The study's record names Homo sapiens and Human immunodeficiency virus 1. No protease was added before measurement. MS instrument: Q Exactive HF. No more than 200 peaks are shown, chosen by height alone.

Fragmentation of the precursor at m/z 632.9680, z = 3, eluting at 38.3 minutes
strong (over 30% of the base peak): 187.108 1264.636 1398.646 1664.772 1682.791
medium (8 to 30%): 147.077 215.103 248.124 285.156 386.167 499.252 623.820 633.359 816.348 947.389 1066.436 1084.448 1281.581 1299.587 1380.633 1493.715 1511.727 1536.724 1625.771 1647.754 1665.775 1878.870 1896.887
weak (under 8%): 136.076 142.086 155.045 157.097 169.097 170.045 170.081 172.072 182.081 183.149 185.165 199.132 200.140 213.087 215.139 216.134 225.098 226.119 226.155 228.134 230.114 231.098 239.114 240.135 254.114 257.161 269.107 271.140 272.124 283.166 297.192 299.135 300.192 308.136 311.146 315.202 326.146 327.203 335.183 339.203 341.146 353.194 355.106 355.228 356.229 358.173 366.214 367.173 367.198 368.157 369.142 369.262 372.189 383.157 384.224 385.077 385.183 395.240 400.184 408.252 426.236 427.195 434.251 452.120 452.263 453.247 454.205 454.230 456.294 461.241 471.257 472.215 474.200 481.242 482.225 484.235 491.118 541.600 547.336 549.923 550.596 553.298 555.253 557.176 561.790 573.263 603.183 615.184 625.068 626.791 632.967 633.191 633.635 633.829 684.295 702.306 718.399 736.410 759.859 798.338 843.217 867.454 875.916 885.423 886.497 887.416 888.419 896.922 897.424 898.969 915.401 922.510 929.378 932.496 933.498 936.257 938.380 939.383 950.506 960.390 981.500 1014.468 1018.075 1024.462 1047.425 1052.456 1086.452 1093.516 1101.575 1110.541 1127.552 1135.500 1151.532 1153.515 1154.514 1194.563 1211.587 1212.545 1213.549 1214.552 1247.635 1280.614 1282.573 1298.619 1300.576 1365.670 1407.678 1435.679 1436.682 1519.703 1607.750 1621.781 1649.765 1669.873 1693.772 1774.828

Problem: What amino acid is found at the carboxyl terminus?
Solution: The residue is glutamine (Q).

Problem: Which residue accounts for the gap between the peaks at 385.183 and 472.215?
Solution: Gap 87.032: serine (S), residue mass 87.032.

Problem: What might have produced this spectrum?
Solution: DVGNLVSKHMNETSHTQ (99%)

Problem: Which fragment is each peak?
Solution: 147.08 = y1+, 157.10 = internal-VG, 172.07 = internal-GN, 187.11 = a2+, 200.14 = internal-NL-CO, 215.10 = b2+, 216.13 = internal-SK, 225.10 = internal-SH, 228.13 = internal-NL, 230.11 = y2-H2O+, 231.10 = y2-NH3+, 239.11 = internal-HT, 248.12 = y2+, 254.11 = b3-H2O+, 269.11 = internal-HM, 271.14 = internal-VGN, 272.12 = b3+, 285.16 = internal-GNL, 297.19 = internal-VSK-H2O, 300.19 = internal-LVS, 308.14 = internal-TSH-H2O, 315.20 = internal-VSK, 326.15 = internal-TSH, 327.20 = internal-NLV, 335.18 = internal-SKH-H2O, 353.19 = internal-SKH, 358.17 = a4+, 367.17 = y3-H2O+, 368.16 = b4-H2O+, 369.14 = b4-NH3+, 384.22 = internal-VGNL, 385.18 = y3+, 386.17 = b4+, 427.20 = internal-TSHT, 452.26 = internal-VSKH, 454.21 = y4-H2O+, 471.26 = a5+, 472.22 = y4+, 474.20 = y8++, 481.24 = b5-H2O+, 482.23 = b5-NH3+, 484.24 = internal-SKHM, 499.25 = b5+, 555.25 = y5-H2O+, 573.26 = y5+, 632.97 = precursor+++, 684.30 = y6-H2O+, 702.31 = y6+, 798.34 = y7-H2O+, 816.35 = y7+, 875.92 = b16++, 922.51 = a9+, 929.38 = y8-H2O+, 932.50 = b9-H2O+, 933.50 = b9-H2O+ isotope, 947.39 = y8+, 950.51 = b9+, 1066.44 = y9-H2O+, 1084.45 = y9+, 1212.55 = y10+, 1213.55 = y10+ isotope, 1214.55 = y10+ 2nd isotope, 1299.59 = y11+, 1380.63 = y12-H2O+, 1398.65 = y12+, 1407.68 = b13-H2O+, 1493.72 = y13-H2O+, 1511.73 = y13+, 1607.75 = y14-H2O+, 1621.78 = a15+, 1625.77 = y14+, 1649.77 = b15+, 1664.77 = y15-H2O+, 1665.78 = y15-H2O+ isotope, 1682.79 = y15+, 1896.89 = precursor+

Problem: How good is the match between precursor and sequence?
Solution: theoretical_mz=632.9671; error=+1.4 ppm.

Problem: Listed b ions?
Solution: b2, b3, b4, b5, b9, b15 and b16.

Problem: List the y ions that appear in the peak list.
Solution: y1, y2, y3, y4, y5, y6, y7, y8, y9, y10, y11, y12, y13, y14 and y15.

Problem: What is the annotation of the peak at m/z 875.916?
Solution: The ion b16++ accounts for m/z 875.916: the first 16 residues (DVGNLVSKHMNETSHT), charge 2+.